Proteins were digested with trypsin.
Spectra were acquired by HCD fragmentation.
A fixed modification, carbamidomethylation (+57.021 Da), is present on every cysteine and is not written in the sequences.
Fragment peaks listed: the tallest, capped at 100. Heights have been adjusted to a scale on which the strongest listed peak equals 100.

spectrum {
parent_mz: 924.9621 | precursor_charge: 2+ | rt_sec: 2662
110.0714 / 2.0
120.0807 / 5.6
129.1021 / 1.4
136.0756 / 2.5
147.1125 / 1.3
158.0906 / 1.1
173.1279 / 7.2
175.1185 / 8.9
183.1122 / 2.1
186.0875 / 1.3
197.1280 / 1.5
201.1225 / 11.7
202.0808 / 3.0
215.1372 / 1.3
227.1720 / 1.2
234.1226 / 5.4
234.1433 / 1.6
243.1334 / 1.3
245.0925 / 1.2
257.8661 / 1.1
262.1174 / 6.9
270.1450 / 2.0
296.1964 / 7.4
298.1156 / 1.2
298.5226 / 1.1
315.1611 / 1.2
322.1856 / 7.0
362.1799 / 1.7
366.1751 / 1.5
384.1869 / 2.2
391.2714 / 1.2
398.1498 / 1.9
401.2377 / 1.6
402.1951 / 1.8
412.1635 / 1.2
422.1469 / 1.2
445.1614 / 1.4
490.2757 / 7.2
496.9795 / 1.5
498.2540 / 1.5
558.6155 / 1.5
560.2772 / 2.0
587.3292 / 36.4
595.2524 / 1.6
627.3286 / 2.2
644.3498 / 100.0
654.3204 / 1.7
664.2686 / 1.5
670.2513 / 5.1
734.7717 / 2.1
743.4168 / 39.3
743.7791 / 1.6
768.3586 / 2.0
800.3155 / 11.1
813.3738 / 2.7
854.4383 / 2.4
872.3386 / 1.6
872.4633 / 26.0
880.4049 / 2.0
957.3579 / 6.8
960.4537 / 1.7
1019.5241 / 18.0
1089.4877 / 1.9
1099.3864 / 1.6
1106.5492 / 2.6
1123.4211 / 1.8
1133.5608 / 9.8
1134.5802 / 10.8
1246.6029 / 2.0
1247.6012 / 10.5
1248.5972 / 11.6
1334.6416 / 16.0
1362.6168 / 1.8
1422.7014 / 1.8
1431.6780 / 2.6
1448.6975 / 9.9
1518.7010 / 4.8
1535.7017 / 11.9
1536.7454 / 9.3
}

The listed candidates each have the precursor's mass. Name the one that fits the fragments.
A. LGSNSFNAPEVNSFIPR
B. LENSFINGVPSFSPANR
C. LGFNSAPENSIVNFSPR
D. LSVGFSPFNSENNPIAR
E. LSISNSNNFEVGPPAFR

E
How many b and y ions does each candidate match? 1 for A, 2 for B, 1 for C, 2 for D and 16 for E.

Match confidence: very strong
Peak annotations: 644.3498 = y6, 743.4168 = y7, 587.3292 = y5, 872.4633 = y8, 1019.5241 = y9, 1334.6416 = y12, 1535.7017 = y14, 201.1225 = b2, 1248.5972 = y11 isotope, 1247.6012 = y11, 1448.6975 = y13, 1133.5608 = y10, 175.1185 = y1, 296.1964 = b3-18, 490.2757 = y4, 173.1279 = a2, 322.1856 = y2, 262.1174 = internal NF, 120.0807 = imm F, 234.1226 = internal NF-28, 1518.7010 = y14-17, 202.0808 = internal SN, 813.3738 = b8-17, 854.4383 = y8-18, 627.3286 = y6-17, 183.1122 = b2-18, 768.3586 = y14^2+, 1089.4877 = b10-17, 402.1951 = internal SISN, 401.2377 = b4, 498.2540 = b5-17, 158.0906 = y1-17